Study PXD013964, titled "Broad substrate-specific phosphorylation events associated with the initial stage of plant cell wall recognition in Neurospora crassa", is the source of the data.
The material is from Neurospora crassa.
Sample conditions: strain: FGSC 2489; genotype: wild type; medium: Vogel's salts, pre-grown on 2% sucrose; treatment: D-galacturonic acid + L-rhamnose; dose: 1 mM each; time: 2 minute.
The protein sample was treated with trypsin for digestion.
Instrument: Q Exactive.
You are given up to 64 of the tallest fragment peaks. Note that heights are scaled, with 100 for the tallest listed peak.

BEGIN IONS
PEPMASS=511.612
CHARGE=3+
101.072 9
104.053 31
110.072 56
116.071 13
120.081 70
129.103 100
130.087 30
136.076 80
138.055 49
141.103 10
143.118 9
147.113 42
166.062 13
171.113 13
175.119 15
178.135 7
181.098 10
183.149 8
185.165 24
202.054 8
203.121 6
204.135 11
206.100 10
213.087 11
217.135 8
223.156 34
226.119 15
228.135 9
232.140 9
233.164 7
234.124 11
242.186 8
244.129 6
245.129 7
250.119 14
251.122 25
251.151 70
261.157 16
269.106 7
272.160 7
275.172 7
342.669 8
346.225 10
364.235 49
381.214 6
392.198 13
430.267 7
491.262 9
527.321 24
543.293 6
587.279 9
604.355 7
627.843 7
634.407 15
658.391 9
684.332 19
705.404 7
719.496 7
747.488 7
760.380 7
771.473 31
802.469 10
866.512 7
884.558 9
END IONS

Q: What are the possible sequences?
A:
#1 LKNYPDPTLVMNK: 99%

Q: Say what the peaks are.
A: 147.11 is y1; 261.16 is y2; 392.20 is y3; 491.26 is y4; 604.36 is y5; 705.40 is y6; 242.19 is b2; 129.10 is y1-H2O; 130.09 is y1-NH3; 244.13 is y2-NH3; 627.84 is b11-H2O++; 104.05 is M immonium; 136.08 is Y immonium

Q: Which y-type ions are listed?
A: y1, y2, y3, y4, y5 and y6.

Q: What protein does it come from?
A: Isoleucine--tRNA ligase, cytoplasmic (NCU03575, Q1K4T0), residues 603 to 615.

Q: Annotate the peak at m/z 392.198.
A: The annotation at m/z 392.198 is y3, which stands for the last 3 residues (MNK), charge 1+.

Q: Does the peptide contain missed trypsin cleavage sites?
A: It contains 1, located after K2.